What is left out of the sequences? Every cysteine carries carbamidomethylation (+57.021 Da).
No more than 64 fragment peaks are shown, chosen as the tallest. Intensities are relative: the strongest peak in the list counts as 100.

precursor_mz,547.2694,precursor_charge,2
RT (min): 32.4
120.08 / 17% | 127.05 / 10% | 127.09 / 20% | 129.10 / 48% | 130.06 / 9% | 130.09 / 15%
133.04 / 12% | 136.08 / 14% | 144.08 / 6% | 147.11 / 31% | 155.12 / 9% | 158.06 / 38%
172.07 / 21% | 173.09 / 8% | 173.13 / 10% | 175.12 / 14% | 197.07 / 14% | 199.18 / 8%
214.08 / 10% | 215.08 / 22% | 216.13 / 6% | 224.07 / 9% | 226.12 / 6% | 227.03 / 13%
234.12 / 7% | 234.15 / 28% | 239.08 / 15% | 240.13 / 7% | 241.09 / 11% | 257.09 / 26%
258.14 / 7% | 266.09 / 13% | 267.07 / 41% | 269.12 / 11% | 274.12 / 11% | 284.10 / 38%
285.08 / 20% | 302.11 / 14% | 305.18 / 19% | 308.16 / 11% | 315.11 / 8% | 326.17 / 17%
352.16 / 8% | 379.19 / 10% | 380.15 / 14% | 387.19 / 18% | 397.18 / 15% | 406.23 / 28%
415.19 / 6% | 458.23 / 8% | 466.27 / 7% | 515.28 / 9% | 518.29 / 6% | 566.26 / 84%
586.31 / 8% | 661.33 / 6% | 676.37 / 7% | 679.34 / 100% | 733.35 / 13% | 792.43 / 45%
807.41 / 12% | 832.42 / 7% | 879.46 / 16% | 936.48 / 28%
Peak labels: y1 at 147.11, y2 at 234.15, y3 at 305.18, y4 at 406.23, y5 at 566.26, y6 at 679.34, y7 at 792.43, y8 at 879.46, y9 at 936.48, b1 at 158.06, b2 at 215.08, b3 at 302.11, b4 at 415.19, y1-H2O at 129.10, y1-NH3 at 130.09, y2-H2O at 216.13, y6-H2O at 661.33, b2-H2O at 197.07, b3-H2O at 284.10, b3-NH3 at 285.08, b4-H2O at 397.18, a1 at 130.06, a3 at 274.12, int. TA at 173.09, int. GSL-H2O at 240.13, int. GSL at 258.14, Imm-C(cam) at 133.04
Matches:
* (+43.01)-NGSLICTASK [90%]
Modifications: carbamylation on the N-terminus | Calculated monoisotopic mass: 1092.5234 Da | Cleavages seen: 9 of 9 | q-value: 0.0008 | Species: Homo sapiens | Precursor neutral mass: 1092.524 Da | Residues whose order the peaks leave open: none

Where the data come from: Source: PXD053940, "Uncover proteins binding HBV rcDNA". The analysed material came from Homo sapiens. Sample details: strain: HepG2-NTCP-K7; material: cell extract; time: 5 min; extract: streptavidin bead pull-down, urea elution. Digestion protease: trypsin. Fragment spectra were generated by HCD and measured on Orbitrap Exploris 480.